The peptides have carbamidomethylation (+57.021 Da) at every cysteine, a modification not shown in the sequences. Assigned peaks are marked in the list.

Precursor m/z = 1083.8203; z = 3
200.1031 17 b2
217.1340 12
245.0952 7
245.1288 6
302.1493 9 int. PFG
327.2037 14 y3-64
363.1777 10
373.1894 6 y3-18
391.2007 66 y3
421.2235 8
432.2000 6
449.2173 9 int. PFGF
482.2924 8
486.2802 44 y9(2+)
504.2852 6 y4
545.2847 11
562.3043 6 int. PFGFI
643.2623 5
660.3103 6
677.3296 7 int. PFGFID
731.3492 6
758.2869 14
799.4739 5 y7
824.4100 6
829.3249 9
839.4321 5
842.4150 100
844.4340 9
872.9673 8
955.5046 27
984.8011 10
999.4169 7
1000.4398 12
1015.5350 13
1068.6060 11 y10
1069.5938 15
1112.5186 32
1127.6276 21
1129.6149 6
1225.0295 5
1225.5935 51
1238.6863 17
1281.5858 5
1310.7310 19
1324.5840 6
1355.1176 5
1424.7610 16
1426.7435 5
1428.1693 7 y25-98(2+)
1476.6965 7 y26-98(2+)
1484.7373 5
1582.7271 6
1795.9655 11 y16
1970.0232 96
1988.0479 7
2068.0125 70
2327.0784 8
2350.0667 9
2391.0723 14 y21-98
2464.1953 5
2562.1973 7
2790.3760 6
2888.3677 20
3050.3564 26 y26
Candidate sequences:
- AQPFGFIDS(+79.97)DT(+79.97)DAEEERIPATPVVIPM(+15.99)K | medium, 75%
- AQPFGFIDS(+79.97)DTDAEEERIPAT(+79.97)PVVIPM(+15.99)K | very low, 10%
- anything else | very low, 15%
From protein: Mediator of DNA damage checkpoint protein 1 (MDC1, Q14676) | Protein positions: 321-348 | Protein's organism: Homo sapiens | Measured neutral mass: 3248.439 Da

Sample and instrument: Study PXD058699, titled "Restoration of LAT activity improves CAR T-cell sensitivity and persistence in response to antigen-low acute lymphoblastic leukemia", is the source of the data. This sample is of Homo sapiens origin. The digestion used trypsin. For these measurements the instrument was Q Exactive HF-X. Note that fragments of known charge are reported as if singly charged.